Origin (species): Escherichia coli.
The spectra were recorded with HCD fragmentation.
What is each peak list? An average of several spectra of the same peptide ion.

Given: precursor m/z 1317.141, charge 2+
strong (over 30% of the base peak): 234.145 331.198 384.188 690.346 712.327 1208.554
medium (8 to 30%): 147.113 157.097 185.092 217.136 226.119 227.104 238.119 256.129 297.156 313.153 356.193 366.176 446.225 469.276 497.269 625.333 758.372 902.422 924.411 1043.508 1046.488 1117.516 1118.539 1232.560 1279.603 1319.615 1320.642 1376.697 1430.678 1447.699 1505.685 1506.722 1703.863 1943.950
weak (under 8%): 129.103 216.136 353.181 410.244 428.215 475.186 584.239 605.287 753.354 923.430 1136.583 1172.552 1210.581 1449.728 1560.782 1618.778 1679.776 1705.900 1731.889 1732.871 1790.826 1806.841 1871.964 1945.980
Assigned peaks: 147.113 [y1 +K]; 234.145 [y2 +S]; 331.198 [y3 +P]; 446.225 [y4 +D]; 690.346 [y6 +PF]; 902.422 [y8 +PD]; 185.092 [b2 +SP]; 256.129 [b3 +A]; 313.153 [b4 +G]; 384.188 [b5 +A]; 497.269 [b6 +I]; 625.333 [b7 +Q]; 923.430 [b9 +FE(+21.98)]; 1208.554 [b12 +AVD]; 1279.603 [b13 +A]; 1505.685 [b15 +PE]; 1618.778 [b16 +I]; 1731.889 [b17 +I]; 1943.950 [b19 +PD]; 129.103 [y1-H2O]; 216.136 [y2-H2O]; 428.215 [y4-H2O]; 238.119 [b3-H2O]; 366.176 [b5-H2O]; 157.097 [a2]; 356.193 [a5]; 469.276 [a6]; 1703.863 [a17]; 226.119 [internal-PAG]; 227.104 [internal-PE]; 297.156 [internal-PAGA]; 410.244 [internal-PAGAI]; 475.186 [internal-DPFD]; 1732.871 [b17 isotope]
Proposed peptide: SPAGAIQFEAVDAPEIIPDPFDPSK, carrying a sodium ion in place of a proton (+21.982 Da) at an undetermined site
Confidence: near certain, 98%
From protein: Catalase-peroxidase (katG, P13029); Protein positions: 343-367; Organism: Escherichia coli